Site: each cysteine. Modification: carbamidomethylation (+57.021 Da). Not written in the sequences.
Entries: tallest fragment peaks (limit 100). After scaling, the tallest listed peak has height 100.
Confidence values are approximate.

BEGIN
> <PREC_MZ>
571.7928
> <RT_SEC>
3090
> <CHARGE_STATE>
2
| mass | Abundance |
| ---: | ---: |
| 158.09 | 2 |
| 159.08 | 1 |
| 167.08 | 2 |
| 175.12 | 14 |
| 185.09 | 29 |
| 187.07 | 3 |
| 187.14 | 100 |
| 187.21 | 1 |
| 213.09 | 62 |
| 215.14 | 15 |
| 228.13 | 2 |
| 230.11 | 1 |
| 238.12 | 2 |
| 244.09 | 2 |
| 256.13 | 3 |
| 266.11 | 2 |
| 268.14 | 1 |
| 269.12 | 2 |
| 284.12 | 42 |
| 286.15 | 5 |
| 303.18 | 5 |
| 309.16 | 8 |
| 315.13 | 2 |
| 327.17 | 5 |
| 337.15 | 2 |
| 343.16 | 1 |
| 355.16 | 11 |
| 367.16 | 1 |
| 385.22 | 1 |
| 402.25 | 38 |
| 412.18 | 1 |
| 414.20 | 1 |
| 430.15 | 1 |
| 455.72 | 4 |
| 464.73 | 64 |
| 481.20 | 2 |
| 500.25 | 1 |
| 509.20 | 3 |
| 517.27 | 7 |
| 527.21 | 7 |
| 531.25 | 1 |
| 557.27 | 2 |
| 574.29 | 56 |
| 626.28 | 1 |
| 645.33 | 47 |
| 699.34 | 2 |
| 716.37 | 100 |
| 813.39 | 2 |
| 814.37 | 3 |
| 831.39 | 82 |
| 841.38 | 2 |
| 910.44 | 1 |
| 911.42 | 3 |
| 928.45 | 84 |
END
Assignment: TLPDAAGDVQR (confidence 0.99)
Molecular formula: C47H79N15O18
Backbone bonds with an ion: 9 of 10
Organism: Ruegeria pomeroyi
Observed mass: 1141.571 Da
Ions assigned:
- y1-NH3, 158.09
- y1, 175.12
- int. PD-CO, 185.09
- a2, 187.14
- int. PD, 213.09
- b2, 215.14
- int. VQ, 228.13
- int. AGD, 244.09
- int. PDA, 284.12
- y2-NH3, 286.15
- y2, 303.18
- int. DAAG, 315.13
- int. DVQ, 343.16
- int. PDAA, 355.16
- y3-NH3, 385.22
- y3, 402.25
- int. PDAAG, 412.18
- y9-H2O^2, 455.72
- y9^2, 464.73
- y4-NH3, 500.25
- y4, 517.27
- int. PDAAGD, 527.21
- y5-NH3, 557.27
- y5, 574.29
- y6, 645.33
- y7-NH3, 699.34
- y7, 716.37
- y8-H2O, 813.39
- y8-NH3, 814.37
- y8, 831.39
- y9-H2O, 910.44
- y9-NH3, 911.42
- y9, 928.45

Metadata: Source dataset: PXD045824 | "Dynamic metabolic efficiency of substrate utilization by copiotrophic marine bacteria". Organisms in this study: Alteromonas macleodii and Ruegeria pomeroyi DSS-3. Conditions of this sample: strain: DSS-3; material: cells; medium: acetate. The proteins had been digested by trypsin. The peptides were measured on Orbitrap Fusion.